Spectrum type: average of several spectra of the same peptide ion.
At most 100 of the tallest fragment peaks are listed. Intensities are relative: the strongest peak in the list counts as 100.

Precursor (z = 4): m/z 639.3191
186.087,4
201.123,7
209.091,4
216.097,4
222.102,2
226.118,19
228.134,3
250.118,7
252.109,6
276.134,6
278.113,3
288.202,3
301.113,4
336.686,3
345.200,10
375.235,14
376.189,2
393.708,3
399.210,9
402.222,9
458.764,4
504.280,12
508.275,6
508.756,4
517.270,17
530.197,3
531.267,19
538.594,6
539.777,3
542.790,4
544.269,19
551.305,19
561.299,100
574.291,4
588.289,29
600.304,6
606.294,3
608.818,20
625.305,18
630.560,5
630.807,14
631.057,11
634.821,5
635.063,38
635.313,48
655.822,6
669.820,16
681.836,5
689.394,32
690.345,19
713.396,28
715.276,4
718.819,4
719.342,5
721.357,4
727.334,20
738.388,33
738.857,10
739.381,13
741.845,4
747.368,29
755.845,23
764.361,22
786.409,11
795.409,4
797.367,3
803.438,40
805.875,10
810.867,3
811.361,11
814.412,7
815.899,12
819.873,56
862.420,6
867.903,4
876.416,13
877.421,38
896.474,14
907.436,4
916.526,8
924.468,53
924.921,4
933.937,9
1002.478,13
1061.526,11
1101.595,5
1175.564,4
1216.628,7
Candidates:
1. NQRPELWHNYN[+0.9840]GQINKGESIR, probability 99%
Mods: deamidation on N11; Share of listed intensity explained: 77%; Bond coverage: 16 of 20; Protein: Sulfate adenylyltransferase subunit 2 (cysD, P21156); Residues: 162-182; Organism: Escherichia coli
Matched peaks: 186.087 is int(GQ), 201.123 is int(SI), 228.134 is int(IN), 250.118 is int(NY-CO), 252.109 is int(HN), 278.113 is int(NY), 288.202 is y2, 301.113 is int(N[+0.9840]GQ), 336.686 is y6-NH3++, 345.200 is y6++, 375.235 is y3, 393.708 is y7-NH3++, 399.210 is b3, 402.222 is y7++, 458.764 is y8++, 504.280 is y4, 530.197 is int(HNYN[+0.9840]), 531.267 is b8++, 542.790 is y10-NH3++, 544.269 is y14+++, 551.305 is y10++, 561.299 is y5, 588.289 is b9++, 600.304 is y11-NH3++, 606.294 is y15+++, 608.818 is y11++, 625.305 is b5, 634.821 is p-H2O++++, 635.063 is p-NH3++++, 635.313 is p-NH3++++ isotope, 669.820 is b10++, 681.836 is y12-NH3++, 689.394 is y6, 690.345 is y12++, 718.819 is b11-NH3++, 721.357 is b6-NH3, 727.334 is b11++, 738.388 is b6, 738.857 is y13-NH3++, 739.381 is b6 isotope, 747.368 is y13++, 755.845 is b12++, 786.409 is y7-NH3, 803.438 is y7, 810.867 is b13-H2O++, 811.361 is b13-NH3++, 815.899 is y14++, 819.873 is b13++, 867.903 is b14-NH3++, 876.416 is b14++, 896.474 is a7, 907.436 is b7-NH3, 916.526 is y8, 924.468 is b7, 924.921 is b15-NH3++, 1061.526 is b8, 1101.595 is y10, 1175.564 is b9, 1216.628 is y11

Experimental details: The sample comes from Escherichia coli. Tandem mass spectra were obtained by HCD.